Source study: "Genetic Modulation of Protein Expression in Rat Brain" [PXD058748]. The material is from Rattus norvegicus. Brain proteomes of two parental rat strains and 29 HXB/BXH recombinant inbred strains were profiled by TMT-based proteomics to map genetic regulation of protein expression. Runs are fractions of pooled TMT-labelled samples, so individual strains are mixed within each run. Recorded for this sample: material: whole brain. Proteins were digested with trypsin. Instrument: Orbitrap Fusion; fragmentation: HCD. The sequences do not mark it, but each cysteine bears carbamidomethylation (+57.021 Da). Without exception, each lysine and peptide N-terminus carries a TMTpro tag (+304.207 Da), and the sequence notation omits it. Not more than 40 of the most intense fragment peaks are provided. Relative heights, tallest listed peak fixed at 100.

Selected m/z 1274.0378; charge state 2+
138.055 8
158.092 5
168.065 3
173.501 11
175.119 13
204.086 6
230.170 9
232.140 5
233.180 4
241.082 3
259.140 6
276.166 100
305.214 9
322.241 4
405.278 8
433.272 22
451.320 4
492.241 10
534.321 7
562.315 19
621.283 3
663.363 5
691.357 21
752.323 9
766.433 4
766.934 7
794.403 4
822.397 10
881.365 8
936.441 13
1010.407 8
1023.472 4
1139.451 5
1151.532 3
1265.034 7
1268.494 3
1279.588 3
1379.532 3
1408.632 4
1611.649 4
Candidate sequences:
1) QEEMNSQQEEEEMETDTR (0.99)
Formula: C93[13C]7H160N26[15N]2O45S2 | Theoretical neutral mass: 2546.0709 Da | Precursor mass error: -3.9 ppm | Backbone bonds with an ion: 16 of 17 | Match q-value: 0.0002 | From protein: Splicing factor 3b, subunit 2 (Predicted), isoform CRA_a (Sf3b2, A6HZ38) | Residues the ladder does not order: T15-D16
Ion assignments: 158.092 y1-NH3, 175.119 y1, 259.140 y2-NH3, 276.166 y2, 305.214 tag ion, 405.278 a1, 433.272 b1, 492.241 y4, 534.321 a2, 562.315 b2, 621.283 y5, 663.363 a3, 691.357 b3, 752.323 y6, 794.403 a4, 822.397 b4, 881.365 y7, 936.441 b5, 1010.407 y8, 1023.472 b6, 1139.451 y9, 1151.532 b7, 1265.034 p-H2O++, 1268.494 y10, 1279.588 b8, 1379.532 y11-NH3, 1408.632 b9, 1611.649 y13